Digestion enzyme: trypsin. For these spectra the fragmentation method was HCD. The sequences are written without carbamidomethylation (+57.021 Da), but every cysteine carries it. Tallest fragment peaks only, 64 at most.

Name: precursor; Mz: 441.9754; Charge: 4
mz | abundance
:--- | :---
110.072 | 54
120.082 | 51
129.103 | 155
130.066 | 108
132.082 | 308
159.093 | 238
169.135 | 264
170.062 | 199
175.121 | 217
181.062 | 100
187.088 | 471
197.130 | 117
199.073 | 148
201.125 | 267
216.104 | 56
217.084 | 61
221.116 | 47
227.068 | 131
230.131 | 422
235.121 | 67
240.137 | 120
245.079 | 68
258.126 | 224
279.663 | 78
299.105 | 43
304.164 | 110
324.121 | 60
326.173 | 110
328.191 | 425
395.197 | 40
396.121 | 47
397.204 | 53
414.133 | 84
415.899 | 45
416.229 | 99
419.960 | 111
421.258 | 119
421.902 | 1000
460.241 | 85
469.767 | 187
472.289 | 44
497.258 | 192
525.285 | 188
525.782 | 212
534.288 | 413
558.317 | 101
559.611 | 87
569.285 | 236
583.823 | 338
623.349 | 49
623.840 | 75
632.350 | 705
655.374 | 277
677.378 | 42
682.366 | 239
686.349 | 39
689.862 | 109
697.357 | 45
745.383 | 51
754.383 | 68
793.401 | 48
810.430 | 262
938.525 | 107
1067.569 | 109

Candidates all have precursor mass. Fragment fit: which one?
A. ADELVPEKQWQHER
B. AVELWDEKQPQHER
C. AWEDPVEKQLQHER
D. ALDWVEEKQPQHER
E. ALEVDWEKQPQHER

Candidate C, AWEDPVEKQLQHER. Count of matched b and y ions: 4 for A, 4 for B, 17 for C, 4 for D and 4 for E.

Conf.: 99%
Peak annotations:
175.121 → y(1)
304.164 → y(2)
221.116 → y(3)++
569.285 → y(4)
682.366 → y(5)
810.430 → y(6)
938.525 → y(7)
469.767 → y(7)++
1067.569 → y(8)
534.288 → y(8)++
583.823 → y(9)++
632.350 → y(10)++
421.902 → y(10)+++
689.862 → y(11)++
460.241 → y(11)+++
754.383 → y(12)++
258.126 → b(2)
793.401 → y(6)-NH3
397.204 → y(6)-NH3++
525.285 → y(8)-H2O++
623.349 → y(10)-H2O++
623.840 → y(10)-NH3++
745.383 → y(12)-H2O++
230.131 → a(2)
169.135 → int. PV-CO
197.130 → int. PV
217.084 → int. ED-CO
227.068 → int. ED-H2O
245.079 → int. ED
326.173 → int. PVE
110.072 → H immonium
159.093 → W immonium
525.782 → y(8)-H2O++ M+1